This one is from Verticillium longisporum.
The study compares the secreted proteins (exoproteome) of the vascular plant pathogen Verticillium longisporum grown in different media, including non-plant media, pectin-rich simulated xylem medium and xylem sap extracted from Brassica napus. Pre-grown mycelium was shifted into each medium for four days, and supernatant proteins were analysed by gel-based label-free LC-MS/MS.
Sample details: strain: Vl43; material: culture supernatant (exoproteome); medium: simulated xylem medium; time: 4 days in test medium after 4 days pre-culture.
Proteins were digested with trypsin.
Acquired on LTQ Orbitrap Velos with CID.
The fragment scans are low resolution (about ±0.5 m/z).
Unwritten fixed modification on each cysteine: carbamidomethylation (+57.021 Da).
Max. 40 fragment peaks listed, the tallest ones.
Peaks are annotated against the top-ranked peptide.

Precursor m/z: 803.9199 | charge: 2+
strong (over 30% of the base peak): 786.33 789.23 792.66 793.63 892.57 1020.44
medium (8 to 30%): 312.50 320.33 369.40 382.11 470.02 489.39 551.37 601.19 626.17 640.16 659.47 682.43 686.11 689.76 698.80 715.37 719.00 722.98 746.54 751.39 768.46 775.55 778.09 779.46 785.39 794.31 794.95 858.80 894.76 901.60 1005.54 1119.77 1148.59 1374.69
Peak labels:
- 793.63: y7
- 892.57: y8
- 1020.44: y9
- 1119.77: y10
- 746.54: y14^2+
- 715.37: b7
- 775.55: y7-18
- 369.40: b4-18
- 794.95: prec-18^2+
Candidates:
  DIASTVQVPSN(+0.98)SLFK, probability 0.80
Neutral mass: 1605.825 Da